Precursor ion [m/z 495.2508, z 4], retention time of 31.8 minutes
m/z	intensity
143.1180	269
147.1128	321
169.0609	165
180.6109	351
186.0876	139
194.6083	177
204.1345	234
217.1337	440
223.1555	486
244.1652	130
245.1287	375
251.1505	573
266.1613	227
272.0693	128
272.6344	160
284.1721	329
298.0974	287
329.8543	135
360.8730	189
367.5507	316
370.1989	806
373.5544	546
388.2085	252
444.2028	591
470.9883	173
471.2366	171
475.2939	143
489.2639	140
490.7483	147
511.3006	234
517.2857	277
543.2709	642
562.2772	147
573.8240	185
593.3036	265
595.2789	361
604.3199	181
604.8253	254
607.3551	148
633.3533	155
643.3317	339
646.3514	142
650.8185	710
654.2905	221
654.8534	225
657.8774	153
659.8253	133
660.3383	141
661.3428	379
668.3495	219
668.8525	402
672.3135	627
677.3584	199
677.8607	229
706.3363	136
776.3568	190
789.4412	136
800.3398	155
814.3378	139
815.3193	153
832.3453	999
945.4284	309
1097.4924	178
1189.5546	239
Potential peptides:
1. HIHSSVKPFIC[Carbamidomethyl]EVC[Carbamidomethyl]HK [0.99]
Mods: carbamidomethylation on C11 and carbamidomethylation on C14
Molecular formula: C87H136N26O23S2
Calculated monoisotopic mass: 1976.9713 Da
From protein: Histone-lysine N-methyltransferase MECOM (MECOM, Q03112)
Species: Homo sapiens
Observed mass: 1976.974 Da
Residues the ladder does not order: H1-I2, P8-F9
Fragment annotation: 147.1128 y(1) | 284.1721 y(2) | 444.2028 y(3) | 543.2709 y(4) | 672.3135 y(5) | 832.3453 y(6) | 945.4284 y(7) | 1189.5546 y(9) | 595.2789 y(9)^2+ | 251.1505 b(2) | 388.2085 b(3) | 194.6083 b(3)^2+ | 562.2772 b(5) | 661.3428 b(6) | 789.4412 b(7) | 517.2857 b(9)^2+ | 573.8240 b(10)^2+ | 266.1613 y(2)-H2O | 814.3378 y(6)-H2O | 815.3193 y(6)-NH3 | 650.8185 y(10)-NH3^2+ | 370.1989 b(3)-H2O | 272.6344 b(5)-H2O^2+ | 643.3317 b(6)-H2O | 223.1555 a(2) | 490.7483 p-H2O^4+ | 217.1337 internal PF-CO | 245.1287 internal PF | 298.0974 internal C[Carbamidomethyl]H

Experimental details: The biological source of the sample is Homo sapiens. Sample conditions: strain: U2OS; treatment: untreated; time: 0 h; extract: His10-SUMO-2 conjugate purification (denaturing). Digestion: trypsin. Peptides were fragmented with HCD.